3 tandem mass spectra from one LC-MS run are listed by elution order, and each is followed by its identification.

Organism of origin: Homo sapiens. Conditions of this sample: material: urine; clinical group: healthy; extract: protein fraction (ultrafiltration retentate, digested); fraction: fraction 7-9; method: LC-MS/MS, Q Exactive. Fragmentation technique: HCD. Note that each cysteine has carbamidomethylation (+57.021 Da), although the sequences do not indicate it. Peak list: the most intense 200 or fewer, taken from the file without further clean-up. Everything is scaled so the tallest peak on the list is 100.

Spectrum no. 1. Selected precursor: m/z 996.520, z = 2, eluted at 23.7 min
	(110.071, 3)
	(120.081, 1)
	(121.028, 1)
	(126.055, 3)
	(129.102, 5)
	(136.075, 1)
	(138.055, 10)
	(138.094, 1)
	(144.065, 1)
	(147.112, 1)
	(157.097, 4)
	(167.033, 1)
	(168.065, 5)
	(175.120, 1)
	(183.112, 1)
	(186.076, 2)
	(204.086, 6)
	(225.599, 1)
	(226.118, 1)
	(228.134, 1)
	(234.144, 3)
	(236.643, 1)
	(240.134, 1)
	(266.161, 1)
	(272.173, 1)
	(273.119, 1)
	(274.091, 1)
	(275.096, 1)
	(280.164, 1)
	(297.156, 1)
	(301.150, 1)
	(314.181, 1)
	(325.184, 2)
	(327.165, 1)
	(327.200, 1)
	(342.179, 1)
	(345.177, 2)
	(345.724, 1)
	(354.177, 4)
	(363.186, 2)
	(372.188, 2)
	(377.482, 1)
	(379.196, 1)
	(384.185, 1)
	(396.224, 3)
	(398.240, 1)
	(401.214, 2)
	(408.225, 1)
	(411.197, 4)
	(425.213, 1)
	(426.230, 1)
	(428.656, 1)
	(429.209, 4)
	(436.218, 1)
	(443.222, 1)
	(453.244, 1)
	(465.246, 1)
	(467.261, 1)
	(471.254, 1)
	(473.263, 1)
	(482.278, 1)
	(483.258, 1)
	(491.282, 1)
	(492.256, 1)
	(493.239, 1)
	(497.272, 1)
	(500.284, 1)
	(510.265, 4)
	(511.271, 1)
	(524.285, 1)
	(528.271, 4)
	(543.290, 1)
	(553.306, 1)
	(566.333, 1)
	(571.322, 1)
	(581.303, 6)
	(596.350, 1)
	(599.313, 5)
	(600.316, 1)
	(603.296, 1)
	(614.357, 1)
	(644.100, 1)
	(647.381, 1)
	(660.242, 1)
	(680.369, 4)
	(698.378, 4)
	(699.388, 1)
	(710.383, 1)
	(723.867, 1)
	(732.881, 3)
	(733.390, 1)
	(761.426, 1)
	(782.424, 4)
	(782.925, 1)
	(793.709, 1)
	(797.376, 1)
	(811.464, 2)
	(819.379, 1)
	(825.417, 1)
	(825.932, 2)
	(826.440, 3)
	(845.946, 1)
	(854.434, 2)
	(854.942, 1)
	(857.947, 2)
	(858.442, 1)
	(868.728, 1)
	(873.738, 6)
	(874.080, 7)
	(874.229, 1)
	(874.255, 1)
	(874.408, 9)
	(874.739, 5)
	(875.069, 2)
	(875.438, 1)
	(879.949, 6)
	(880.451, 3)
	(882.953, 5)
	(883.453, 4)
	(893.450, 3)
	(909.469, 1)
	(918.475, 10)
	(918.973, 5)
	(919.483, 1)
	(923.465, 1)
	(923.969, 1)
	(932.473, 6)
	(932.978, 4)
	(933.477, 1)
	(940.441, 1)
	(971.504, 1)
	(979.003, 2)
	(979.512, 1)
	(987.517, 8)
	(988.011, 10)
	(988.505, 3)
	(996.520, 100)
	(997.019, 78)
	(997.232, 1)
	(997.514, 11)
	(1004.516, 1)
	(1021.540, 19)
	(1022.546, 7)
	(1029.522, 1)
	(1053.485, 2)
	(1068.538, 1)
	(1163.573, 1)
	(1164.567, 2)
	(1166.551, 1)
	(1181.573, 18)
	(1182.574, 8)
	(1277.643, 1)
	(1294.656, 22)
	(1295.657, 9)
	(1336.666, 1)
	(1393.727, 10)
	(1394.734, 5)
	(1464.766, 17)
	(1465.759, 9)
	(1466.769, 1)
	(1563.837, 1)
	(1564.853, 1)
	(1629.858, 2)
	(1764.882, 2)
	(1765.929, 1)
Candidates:
1. GVAGGSVAVLCPYNRKESK (prob. 99%)
Elemental formula: C85H142N26O27S; Explained intensity: 76%
Peaks accounted for: 996.52 p(2+) | 997.02 p(2+) M+1 | 1294.66 y10 | 1021.54 y8 | 1181.57 y9 | 1464.77 y12 | 997.51 p(2+) M+2 | 1393.73 y11 | 918.48 y17(2+) | 988.01 p-18(2+) M+1 | 1295.66 y10 M+1 | 1465.76 y12 M+1 | 987.52 p-18(2+) | 1182.57 y9 M+1 | 1022.55 y8 M+1 | 581.30 b8-18 | 879.95 b17(2+) | 918.97 y17(2+) M+1 | 1394.73 y11 M+1 | 882.95 y16(2+) | 599.31 b8 | 129.10 a2 | 157.10 b2 | 680.37 b9-18 | 429.21 b6 | 510.27 b7-18 | 411.20 b6-18 | 528.27 b7 | 782.42 y13(2+) | 883.45 y16(2+) M+1 | 698.38 b9 | 826.44 y14(2+) M+1 | 988.51 p-18(2+) M+2 | 880.45 b17(2+) M+1 | 234.14 y2 | 732.88 y12(2+) | 854.43 y15(2+) | 825.93 y14(2+) | 345.18 y3-18 | 363.19 y3 | 401.21 a6 | 1629.86 b16 | 1764.88 y16 | 811.46 b10 | 1563.84 y13 | 647.38 y5 | 491.28 y4 | 923.97 b18(2+) M+1 | 314.18 a5 | 147.11 y1 | 854.94 y15(2+) M+1 | 228.13 b3 | 273.12 AGGS internal | 1277.64 y10-17 | 1004.52 y8-17 | 1564.85 y13 M+1 | 1068.54 b12 | 1163.57 y9-18 | 909.47 y17-18(2+) | 923.47 b18(2+) | 761.43 y6 | 342.18 b5 | 1466.77 y12 M+2 | 500.28 a7 | 571.32 a8 | 782.93 y13(2+) M+1 | 971.50 b11 | 473.26 y4-18 | 600.32 b8 M+1 | 511.27 b7-18 M+1 | 136.08 Imm-Y | 723.87 y12-18(2+) | 301.15 GGSV internal

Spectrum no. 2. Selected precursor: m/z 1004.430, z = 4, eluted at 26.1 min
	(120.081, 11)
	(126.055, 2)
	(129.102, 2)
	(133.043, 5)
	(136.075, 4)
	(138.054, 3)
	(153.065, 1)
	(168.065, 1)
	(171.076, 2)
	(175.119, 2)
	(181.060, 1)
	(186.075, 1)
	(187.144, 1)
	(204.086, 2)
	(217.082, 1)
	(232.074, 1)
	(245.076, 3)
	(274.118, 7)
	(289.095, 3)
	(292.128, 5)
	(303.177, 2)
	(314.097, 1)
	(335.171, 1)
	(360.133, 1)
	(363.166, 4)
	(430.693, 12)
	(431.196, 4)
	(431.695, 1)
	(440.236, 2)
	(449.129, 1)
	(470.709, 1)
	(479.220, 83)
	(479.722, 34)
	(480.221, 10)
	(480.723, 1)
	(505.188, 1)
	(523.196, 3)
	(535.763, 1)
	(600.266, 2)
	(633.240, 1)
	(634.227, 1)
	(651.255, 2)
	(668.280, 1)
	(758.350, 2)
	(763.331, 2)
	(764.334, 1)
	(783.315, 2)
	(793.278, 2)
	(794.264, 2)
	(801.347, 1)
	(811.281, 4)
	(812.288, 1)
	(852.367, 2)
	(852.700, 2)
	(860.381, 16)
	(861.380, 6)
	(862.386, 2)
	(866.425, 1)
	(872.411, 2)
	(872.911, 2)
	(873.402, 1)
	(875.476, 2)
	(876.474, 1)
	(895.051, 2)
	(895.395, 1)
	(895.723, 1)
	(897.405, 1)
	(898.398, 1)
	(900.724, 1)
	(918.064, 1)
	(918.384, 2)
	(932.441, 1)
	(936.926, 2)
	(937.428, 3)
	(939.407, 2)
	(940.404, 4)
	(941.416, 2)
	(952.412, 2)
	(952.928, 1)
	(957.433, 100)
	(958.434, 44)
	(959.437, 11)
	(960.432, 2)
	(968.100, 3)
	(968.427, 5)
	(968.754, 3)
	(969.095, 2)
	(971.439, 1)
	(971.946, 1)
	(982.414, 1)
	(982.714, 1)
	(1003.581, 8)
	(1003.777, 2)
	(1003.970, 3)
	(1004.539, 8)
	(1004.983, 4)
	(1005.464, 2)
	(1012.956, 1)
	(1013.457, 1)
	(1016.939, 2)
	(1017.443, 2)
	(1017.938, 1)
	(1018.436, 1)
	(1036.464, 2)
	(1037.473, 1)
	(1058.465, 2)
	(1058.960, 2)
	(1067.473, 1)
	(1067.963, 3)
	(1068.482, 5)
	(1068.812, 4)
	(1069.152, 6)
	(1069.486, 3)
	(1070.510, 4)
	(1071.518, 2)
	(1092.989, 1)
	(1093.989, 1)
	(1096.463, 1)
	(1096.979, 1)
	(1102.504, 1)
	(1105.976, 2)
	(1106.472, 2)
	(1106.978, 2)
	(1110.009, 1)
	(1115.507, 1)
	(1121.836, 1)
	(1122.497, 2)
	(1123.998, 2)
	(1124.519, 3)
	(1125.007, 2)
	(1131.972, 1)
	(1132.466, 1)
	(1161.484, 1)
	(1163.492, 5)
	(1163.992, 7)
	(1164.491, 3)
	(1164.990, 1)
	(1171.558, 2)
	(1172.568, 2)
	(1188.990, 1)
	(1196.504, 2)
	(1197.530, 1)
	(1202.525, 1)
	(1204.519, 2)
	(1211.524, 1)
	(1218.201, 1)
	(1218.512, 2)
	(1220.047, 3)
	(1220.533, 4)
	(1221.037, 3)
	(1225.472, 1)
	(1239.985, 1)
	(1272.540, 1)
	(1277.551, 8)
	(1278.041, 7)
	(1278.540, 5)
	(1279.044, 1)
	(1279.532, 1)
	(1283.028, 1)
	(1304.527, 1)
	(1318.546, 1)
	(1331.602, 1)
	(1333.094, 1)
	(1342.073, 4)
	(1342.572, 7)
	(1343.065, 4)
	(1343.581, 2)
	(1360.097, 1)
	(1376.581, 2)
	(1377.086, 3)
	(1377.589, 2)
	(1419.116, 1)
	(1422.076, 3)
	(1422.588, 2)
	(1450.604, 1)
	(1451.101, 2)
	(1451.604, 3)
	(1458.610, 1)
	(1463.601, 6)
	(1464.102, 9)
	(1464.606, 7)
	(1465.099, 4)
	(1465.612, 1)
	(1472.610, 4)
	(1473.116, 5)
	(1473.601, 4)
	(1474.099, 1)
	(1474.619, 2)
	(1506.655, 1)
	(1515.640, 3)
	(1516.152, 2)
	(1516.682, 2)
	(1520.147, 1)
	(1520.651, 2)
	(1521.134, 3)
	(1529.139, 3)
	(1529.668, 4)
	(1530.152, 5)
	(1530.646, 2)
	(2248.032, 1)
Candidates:
1. GSFACQCPPGYQKRGEQCVDIDECTIPPYCHQR isolated at M+1 (prob. 90%)
Elemental formula: C167H253N51O55S5; Explained intensity: 72%
Peaks accounted for: 957.43 y7 | 479.22 y7(2+) | 958.43 y7 M+1 | 479.72 y7(2+) M+1 | 860.38 y6 | 430.69 y6(2+) | 959.44 y7 M+2 | 120.08 Imm-F | 480.22 y7(2+) M+2 | 1277.55 b22(2+) | 1464.61 b13-18 M+1 | 1163.99 b20(2+) M+1 | 274.12 b3-18 | 1278.04 b22(2+) M+1 | 1342.57 b23(2+) M+1 | 1463.60 b13-18 | 861.38 y6 M+1 | 1069.15 y26(3+) M+2 | 133.04 Imm-C(cam) | 1163.49 b20(2+) | 1278.54 b22(2+) M+2 | 1473.12 b25(2+) M+1 | 292.13 b3 | 1068.48 y26(3+) | 431.20 y6(2+) M+1 | 1342.07 b23(2+) | 363.17 b4 | 1343.07 b23(2+) M+2 | 1068.81 y26(3+) M+1 | 1070.51 y8 | 940.40 y7-17 | 1472.61 b25(2+) | 136.08 Imm-Y | 811.28 b7 | 1220.05 b21(2+) | 523.20 b5 | 1422.08 b24(2+) | 1529.14 b26(2+) | 1164.49 b20(2+) M+2 | 245.08 DE internal | 1069.49 y26(3+) M+3 | 289.10 CQ internal | 1106.47 b19(2+) M+1 | 1171.56 y9 | 175.12 y1 | 1422.59 b24(2+) M+1 | 960.43 y7 M+3 | 794.26 b7-17 | 763.33 y5 | 793.28 b7-18 | 600.27 y4 | 1172.57 y9 M+1 | 440.24 y3 | 895.05 b23(3+) | 1520.65 b26-18(2+) M+1 | 651.26 b6 | 1071.52 y8 M+1 | 1105.98 b19(2+) | 1106.98 b19(2+) M+2 | 303.18 y2 | 862.39 y6 M+2 | 1331.60 y10 | 633.24 b6-18 | 1520.15 b26-18(2+) | 449.13 CQC internal | 812.29 b7 M+1 | 505.19 b5-18 | 480.72 y7(2+) M+3 | 535.76 y8(2+) | 634.23 b6-17 | 1211.52 b21-17(2+) | 1465.61 b13-18 M+2 | 232.07 AC internal | 1188.99 y19(2+) | 1279.04 b22(2+) M+3 | 470.71 y7-17(2+) | 1096.98 b19-18(2+) | 431.70 y6(2+) M+2 | 335.17 a4 | 1121.84 y27(3+) | 217.08 DE-28 internal | 764.33 y5 M+1 | 1164.99 b20(2+) M+3 | 360.13 ACQ internal | 1225.47 b11

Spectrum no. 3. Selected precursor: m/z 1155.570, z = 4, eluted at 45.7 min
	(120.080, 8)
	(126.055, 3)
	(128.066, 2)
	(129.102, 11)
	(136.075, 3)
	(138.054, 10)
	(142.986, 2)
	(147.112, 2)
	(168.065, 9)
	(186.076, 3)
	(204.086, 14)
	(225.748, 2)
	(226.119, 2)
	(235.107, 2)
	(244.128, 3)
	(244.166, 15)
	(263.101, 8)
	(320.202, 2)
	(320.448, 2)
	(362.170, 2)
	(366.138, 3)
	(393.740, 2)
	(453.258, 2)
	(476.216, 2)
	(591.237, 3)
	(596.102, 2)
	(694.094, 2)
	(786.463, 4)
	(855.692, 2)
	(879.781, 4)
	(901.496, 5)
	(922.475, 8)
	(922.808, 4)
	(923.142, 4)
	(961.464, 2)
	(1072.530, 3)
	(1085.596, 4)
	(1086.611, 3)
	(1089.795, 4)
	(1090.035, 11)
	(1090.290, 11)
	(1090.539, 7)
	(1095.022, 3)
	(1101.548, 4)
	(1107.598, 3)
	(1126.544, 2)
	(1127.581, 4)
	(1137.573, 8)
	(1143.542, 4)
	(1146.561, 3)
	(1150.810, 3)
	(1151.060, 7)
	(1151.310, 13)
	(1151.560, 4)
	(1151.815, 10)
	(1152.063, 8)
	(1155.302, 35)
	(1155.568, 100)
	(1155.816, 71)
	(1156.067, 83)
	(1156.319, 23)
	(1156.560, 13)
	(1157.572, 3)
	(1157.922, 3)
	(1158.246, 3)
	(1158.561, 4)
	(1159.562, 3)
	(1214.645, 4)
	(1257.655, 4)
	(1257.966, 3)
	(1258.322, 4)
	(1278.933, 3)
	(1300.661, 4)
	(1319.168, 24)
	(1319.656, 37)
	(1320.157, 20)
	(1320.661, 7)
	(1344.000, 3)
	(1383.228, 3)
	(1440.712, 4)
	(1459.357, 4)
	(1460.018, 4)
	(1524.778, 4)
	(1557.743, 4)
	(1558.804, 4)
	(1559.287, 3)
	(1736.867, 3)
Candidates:
1. FDVNDEKNWGLSVYADKPETTKEQLGEFYEALDCLRIPK isolated at M+1 (prob. 85%)
Elemental formula: C207H313N51O67S; Explained intensity: 23%
Peaks accounted for: 1319.17 y22(2+) | 244.17 y2 | 1151.31 p-17(4+) M+1 | 129.10 y1-18 | 1151.82 p-17(4+) M+3 | 263.10 b2 | 922.48 y23(3+) | 120.08 Imm-F | 1151.06 p-17(4+) | 901.50 y7 | 786.46 y6 | 1085.60 y9 | 1151.56 p-17(4+) M+2 | 1524.78 y12 | 1089.80 y37(4+) | 879.78 y22(3+) | 923.14 y23(3+) M+2 | 1214.65 y10 | 1440.71 y24(2+) | 922.81 y23(3+) M+1 | 1557.74 y26(2+) | 1383.23 y23(2+) | 591.24 b5 | 1150.81 p-18(4+) | 136.08 Imm-Y | 362.17 b3 | 476.22 b4 | 235.11 a2 | 393.74 y6(2+) | 147.11 y1